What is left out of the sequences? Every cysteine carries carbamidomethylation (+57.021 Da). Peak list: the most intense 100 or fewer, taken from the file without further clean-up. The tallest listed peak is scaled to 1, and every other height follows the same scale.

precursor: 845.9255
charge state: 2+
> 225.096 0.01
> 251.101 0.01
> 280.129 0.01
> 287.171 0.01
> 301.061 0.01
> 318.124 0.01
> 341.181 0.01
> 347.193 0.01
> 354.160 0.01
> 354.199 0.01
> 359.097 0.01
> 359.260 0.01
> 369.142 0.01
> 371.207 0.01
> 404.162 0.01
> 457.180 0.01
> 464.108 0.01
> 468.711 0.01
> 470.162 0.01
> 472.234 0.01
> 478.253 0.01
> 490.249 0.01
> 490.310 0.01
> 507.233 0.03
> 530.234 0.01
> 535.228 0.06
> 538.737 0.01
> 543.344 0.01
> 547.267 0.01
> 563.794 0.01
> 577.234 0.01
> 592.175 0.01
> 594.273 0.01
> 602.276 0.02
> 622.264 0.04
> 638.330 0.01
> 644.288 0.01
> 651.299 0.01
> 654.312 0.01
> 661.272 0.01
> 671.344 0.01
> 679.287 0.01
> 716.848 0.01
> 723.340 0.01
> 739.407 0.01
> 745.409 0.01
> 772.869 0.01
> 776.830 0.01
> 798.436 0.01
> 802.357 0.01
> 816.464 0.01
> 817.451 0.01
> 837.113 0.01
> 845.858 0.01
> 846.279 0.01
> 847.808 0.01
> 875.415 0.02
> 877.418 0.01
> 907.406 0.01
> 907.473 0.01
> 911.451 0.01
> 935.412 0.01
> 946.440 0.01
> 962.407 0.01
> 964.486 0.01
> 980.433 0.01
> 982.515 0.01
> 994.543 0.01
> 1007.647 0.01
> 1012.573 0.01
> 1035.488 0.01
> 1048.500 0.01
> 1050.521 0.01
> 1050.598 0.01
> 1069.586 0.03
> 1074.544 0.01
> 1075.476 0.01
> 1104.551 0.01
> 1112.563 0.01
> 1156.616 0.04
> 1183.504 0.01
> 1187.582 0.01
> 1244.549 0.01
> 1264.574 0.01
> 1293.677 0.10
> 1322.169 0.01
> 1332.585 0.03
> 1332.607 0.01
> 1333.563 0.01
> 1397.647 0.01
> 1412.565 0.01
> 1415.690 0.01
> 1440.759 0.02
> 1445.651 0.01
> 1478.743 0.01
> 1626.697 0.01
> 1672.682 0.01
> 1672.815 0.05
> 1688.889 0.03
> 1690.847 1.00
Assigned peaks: 359.260 [y3 +IVK], 745.409 [y6 +EQE], 1012.573 [y9 +PVA], 1069.586 [y10 +G], 1156.616 [y11 +S], 1293.677 [y12 +H], 1440.759 [y13 +F], 251.101 [b2 +YS], 535.228 [b4 +FH], 622.264 [b5 +S], 679.287 [b6 +G], 875.415 [b8 +PV], 946.440 [b9 +A], 1075.476 [b10 +E], 602.276 [b11²⁺ +Q], 1332.585 [b12 +E], 1445.651 [b13 +I], 723.340 [b13²⁺], 772.869 [b14²⁺ +V], 798.436 [y7-H2O], 994.543 [y9-H2O], 638.330 [y12-H2O²⁺], 661.272 [b6-H2O], 507.233 [a4], 1690.847 [precursor], 341.181 [int. SGPV], 654.312 [int. PVAEQE]
Matches:
  YSFHSGPVAEQEIVK [0.99]
Mods: none | Chemical formula: C77H115N19O24 | Intensity explained: 75% | Source protein: Indolethylamine N-methyltransferase (Inmt, P40936) | Residues: 26-40 | Precursor neutral mass: 1689.836 Da | Order not fixed by the main ion series: Y1-S2, P7-V8

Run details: organism=Mus musculus. The study asks how loss of the transmembrane protein TMEM232 causes immotile, malformed sperm and male infertility in mice. Sperm from caudal epididymides of three Tmem232 knockout and three wild-type adult mice were compared by TMT-labelled quantitative proteomics. Conditions of this sample: material: sperm from caudal epididymis; time: 8 weeks old; multiplexed genotypes: Tmem232 knockout and wild type. Digestion: trypsin. Measured on timsTOF Pro. Processing: isotope clusters collapsed and converted to charge 1; other peaks left as measured.